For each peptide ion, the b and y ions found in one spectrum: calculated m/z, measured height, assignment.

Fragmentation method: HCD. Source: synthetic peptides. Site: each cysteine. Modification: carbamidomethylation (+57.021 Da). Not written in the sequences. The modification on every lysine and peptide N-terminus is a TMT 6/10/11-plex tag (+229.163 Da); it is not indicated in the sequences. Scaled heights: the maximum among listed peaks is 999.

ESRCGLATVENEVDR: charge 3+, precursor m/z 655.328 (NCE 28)
1203.635, 10 b9;
1032.496, 50 y9;
961.458, 80 y8;
895.433, 450 b14^2+;
860.411, 70 y7;
837.920, 50 b13^2+;
803.386, 120 y14^2+;
788.385, 280 b12^2+;
761.342, 130 y6;
723.864, 130 b11^2+;
666.843, 300 b10^2+;
632.300, 160 y5;
602.321, 170 b9^2+;
552.787, 180 b8^2+;
518.257, 40 y4;
502.263, 130 b7^2+;
481.233, 10 y8^2+;
466.745, 80 b6^2+;
446.245, 10 b2;
430.709, 10 y7^2+;
410.203, 50 b5^2+;
389.214, 220 y3;
381.692, 70 b4^2+;
359.213, 110 b1;
301.677, 150 b3^2+;
290.146, 50 y2;
175.119, 999 y1

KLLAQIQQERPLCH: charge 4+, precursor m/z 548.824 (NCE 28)
1067.505, 20 y8;
939.447, 50 y7;
811.388, 30 y6;
803.430, 10 y13^2+;
755.971, 20 b9^2+;
746.888, 20 y12^2+;
691.450, 20 b8^2+;
690.346, 30 y11^2+;
682.345, 20 y5;
679.740, 999 b13^3+;
627.421, 100 b7^2+;
626.396, 270 b12^3+;
590.798, 20 y9^2+;
588.701, 20 b11^3+;
563.392, 220 b6^2+;
556.350, 160 b10^3+;
526.244, 60 y4;
506.850, 500 b5^2+;
470.227, 10 y7^2+;
442.820, 130 b4^2+;
407.302, 100 b3^2+;
350.760, 60 b2^2+;
341.676, 30 y5^2+;
316.107, 90 y2;
294.218, 40 b1^2+;
156.077, 699 y1

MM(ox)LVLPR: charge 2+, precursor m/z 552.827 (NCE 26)
930.535, 143 b6;
833.483, 999 b5;
744.444, 171 y6;
720.399, 485 b4;
621.330, 200 b3;
597.408, 114 y5;
508.246, 114 b2;
484.324, 342 y4;
385.256, 86 y3;
361.211, 257 b1;
272.172, 285 y2;
175.119, 657 y1

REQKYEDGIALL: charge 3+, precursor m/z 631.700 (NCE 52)
1464.785, 40 b8;
1407.763, 50 b7;
893.461, 60 y8;
732.896, 370 b8^2+;
704.385, 999 b7^2+;
646.872, 260 b6^2+;
643.372, 330 b3;
515.314, 300 b2;
500.819, 100 b4^2+;
486.329, 30 y5;
386.271, 320 b1;
322.190, 40 b3^2+;
258.161, 60 b2^2+;
245.186, 210 y2;
193.639, 60 b1^2+;
132.102, 420 y1

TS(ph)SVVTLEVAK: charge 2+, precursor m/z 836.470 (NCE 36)
1225.628, 30 b9;
1174.724, 160 y9;
1126.559, 40 b8;
1087.692, 60 y8;
988.624, 240 y7;
889.556, 330 y6;
788.508, 200 y5;
783.385, 130 b5;
684.317, 110 b4;
675.424, 260 y4;
546.381, 509 y3;
498.216, 90 b2;
447.313, 450 y2;
376.276, 999 y1;
331.218, 270 b1

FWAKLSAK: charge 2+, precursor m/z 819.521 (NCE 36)
1262.766, 579 b7;
1261.803, 599 y7;
1191.729, 220 b6;
1104.697, 490 b5;
1075.724, 509 y6;
1004.687, 480 y5;
991.613, 649 b4;
647.429, 470 y4;
634.355, 290 b3;
631.405, 619 y7^2+;
596.368, 110 b6^2+;
563.318, 380 b2;
552.852, 100 b5^2+;
538.366, 150 y6^2+;
534.345, 639 y3;
502.847, 160 y5^2+;
496.310, 120 b4^2+;
447.313, 250 y2;
377.239, 979 b1;
376.276, 999 y1

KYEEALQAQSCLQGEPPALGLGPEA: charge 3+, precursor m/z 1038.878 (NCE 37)
1519.852, 160 b9;
1391.793, 200 b8;
1320.756, 400 b7;
1192.698, 370 b6;
1097.564, 250 b15^2+;
1079.614, 330 b5;
1033.043, 180 b14^2+;
1008.577, 280 b4;
1004.532, 260 b13^2+;
940.503, 290 b12^2+;
921.504, 679 y10;
883.961, 240 b11^2+;
879.534, 120 b3;
824.451, 70 y9;
803.946, 370 b10^2+;
760.430, 539 b9^2+;
750.491, 80 b2;
696.400, 619 b8^2+;
660.882, 939 b7^2+;
656.361, 90 y7;
596.853, 310 b6^2+;
587.428, 290 b1;
543.277, 140 y6;
540.310, 300 b5^2+;
504.792, 180 b4^2+;
486.256, 60 y5;
373.172, 639 y4;
316.150, 999 y3;
219.098, 80 y2

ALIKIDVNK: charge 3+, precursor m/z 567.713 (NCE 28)
817.498, 20 y5;
704.414, 40 y4;
700.966, 70 y8^2+;
663.431, 20 b8^2+;
644.424, 40 y7^2+;
606.410, 40 b7^2+;
589.387, 400 y3;
587.882, 60 y6^2+;
556.876, 999 b6^2+;
527.375, 30 b3;
499.362, 70 b5^2+;
490.319, 20 y2;
442.820, 60 b4^2+;
414.291, 30 b2;
376.276, 30 y1;
301.207, 40 b1

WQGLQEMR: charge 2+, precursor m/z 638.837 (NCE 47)
971.515, 30 b6;
861.425, 70 y7;
842.472, 130 b5;
733.366, 120 y6;
714.414, 290 b4;
676.345, 40 y5;
601.330, 749 b3;
563.261, 50 y4;
544.308, 380 b2;
435.202, 70 y3;
416.250, 410 b1;
306.159, 939 y2;
175.119, 999 y1

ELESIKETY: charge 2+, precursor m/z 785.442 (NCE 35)
1211.672, 90 y8;
1098.588, 100 y7;
969.545, 180 y6;
882.513, 70 y5;
801.456, 250 b5;
769.429, 300 y4;
694.906, 150 b8^2+;
688.371, 539 b4;
644.382, 400 b7^2+;
601.339, 569 b3;
579.860, 290 b6^2+;
472.297, 360 b2;
359.213, 999 b1;
283.129, 20 y2;
182.081, 20 y1

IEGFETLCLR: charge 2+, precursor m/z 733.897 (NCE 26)
1292.676, 320 b9;
1179.592, 320 b8;
1124.541, 999 y9;
1019.561, 490 b7;
995.498, 859 y8;
938.476, 120 y7;
906.477, 250 b6;
805.429, 629 b5;
791.408, 170 y6;
676.387, 130 b4;
662.365, 569 y5;
529.318, 100 b3;
472.297, 769 b2;
448.234, 100 y3;
343.254, 809 b1;
288.203, 110 y2;
175.119, 450 y1

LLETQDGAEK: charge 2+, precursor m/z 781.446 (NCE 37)
1219.637, 190 y9;
1186.615, 90 b9;
1106.553, 140 y8;
1057.573, 130 b8;
986.536, 180 b7;
977.510, 230 y7;
929.514, 460 b6;
876.462, 160 y6;
814.487, 130 b5;
748.404, 250 y5;
686.429, 210 b4;
633.377, 949 y4;
585.381, 559 b3;
576.355, 100 y3;
505.318, 270 y2;
456.338, 440 b2;
376.276, 959 y1;
343.254, 999 b1